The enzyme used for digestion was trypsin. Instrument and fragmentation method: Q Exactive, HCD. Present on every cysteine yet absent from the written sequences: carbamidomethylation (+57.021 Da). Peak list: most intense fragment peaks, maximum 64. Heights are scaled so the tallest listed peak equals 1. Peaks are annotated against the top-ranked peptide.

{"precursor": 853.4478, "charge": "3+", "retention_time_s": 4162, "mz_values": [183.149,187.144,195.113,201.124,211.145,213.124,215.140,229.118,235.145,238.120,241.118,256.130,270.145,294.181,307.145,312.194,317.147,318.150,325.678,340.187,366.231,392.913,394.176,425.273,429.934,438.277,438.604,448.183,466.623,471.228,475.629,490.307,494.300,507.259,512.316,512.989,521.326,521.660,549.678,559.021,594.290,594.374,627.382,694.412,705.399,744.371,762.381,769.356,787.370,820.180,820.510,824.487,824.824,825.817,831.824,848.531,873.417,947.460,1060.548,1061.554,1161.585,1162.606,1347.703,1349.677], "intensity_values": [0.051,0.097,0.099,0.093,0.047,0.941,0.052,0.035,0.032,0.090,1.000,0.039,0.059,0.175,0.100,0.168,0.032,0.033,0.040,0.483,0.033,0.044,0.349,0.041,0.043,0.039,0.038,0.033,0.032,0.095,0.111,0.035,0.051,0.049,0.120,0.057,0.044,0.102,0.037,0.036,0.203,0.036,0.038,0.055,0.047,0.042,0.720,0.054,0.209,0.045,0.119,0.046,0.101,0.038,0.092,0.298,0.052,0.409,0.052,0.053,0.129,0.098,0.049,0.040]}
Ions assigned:
m/z 201.124: a2
m/z 229.118: b2
m/z 238.120: int. PAS-H2O
m/z 256.130: int. PAS
m/z 294.181: int. PLT-H2O
m/z 307.145: y2
m/z 312.194: int. PLT
m/z 317.147: int. TQS
m/z 394.176: y3
m/z 425.273: int. PLTL
m/z 448.183: int. SISC
m/z 507.259: y4
m/z 594.290: y5
m/z 744.371: y7-H2O
m/z 762.381: y7
m/z 873.417: y8-NH3
m/z 947.460: y9
m/z 1060.548: y10
m/z 1061.554: y10 iso1
m/z 1161.585: y11
m/z 1347.703: y13
ID: DIELTQSPLTLSVTIGQPASISCK [very likely]
Intensity explained: 36% | Residues whose order the peaks leave open: D1-I2, E3-L11, S12-V13, G16-Q17, P18-A19, C23-K24